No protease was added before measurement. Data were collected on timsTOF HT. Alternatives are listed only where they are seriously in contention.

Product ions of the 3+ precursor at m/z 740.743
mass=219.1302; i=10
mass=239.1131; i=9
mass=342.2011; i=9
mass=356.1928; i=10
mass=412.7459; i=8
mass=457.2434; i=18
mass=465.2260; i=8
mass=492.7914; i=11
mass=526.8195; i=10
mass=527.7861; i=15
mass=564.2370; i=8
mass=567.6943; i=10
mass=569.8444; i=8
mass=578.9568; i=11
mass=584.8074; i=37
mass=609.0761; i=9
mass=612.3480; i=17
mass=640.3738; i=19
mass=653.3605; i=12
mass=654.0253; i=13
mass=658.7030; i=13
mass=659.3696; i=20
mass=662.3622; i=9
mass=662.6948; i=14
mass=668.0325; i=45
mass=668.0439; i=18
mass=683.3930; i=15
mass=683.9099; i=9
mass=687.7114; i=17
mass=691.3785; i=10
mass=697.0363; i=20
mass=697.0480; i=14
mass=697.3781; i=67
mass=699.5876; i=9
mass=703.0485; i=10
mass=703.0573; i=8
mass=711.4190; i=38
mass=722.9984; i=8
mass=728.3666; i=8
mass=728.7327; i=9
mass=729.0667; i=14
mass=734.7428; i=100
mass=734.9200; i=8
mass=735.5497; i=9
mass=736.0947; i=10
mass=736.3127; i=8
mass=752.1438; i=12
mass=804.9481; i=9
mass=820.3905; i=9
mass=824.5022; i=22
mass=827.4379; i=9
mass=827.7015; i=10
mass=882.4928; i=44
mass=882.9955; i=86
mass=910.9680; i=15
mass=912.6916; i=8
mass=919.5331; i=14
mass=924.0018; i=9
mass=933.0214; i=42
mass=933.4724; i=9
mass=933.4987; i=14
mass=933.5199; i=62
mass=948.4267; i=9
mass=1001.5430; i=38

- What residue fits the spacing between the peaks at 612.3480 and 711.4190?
  The spacing of 99.0710 matches valine (V), whose residue mass is 99.0684.

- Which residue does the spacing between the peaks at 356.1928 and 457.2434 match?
  Gap: 101.0506 | Match: threonine (T) | Residue mass: 101.0477

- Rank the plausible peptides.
  1) SGPRTLVLLDNLNVRDTHSL, 0.99

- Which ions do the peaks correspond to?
  y2 (219.1302); internal LLD (342.2011); y3 (356.1928); b8²⁺ (412.7459); y4 (457.2434); y9²⁺ (527.7861); y10²⁺ (584.8074); b6 (612.3480); b12²⁺ (640.3738); b7 (711.4190); y6 (728.3666); p-H2O³⁺ (734.7428); y14²⁺ (804.9481); b8 (824.5022); y7 (827.4379); b16²⁺ (882.4928); b16²⁺ iso1 (882.9955); b17-H2O²⁺ (924.0018); b17²⁺ (933.0214); b17²⁺ iso1 (933.5199); b18²⁺ (1001.5430)

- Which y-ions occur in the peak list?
  y2, y3, y4, y6, y7, y9, y10 and y14.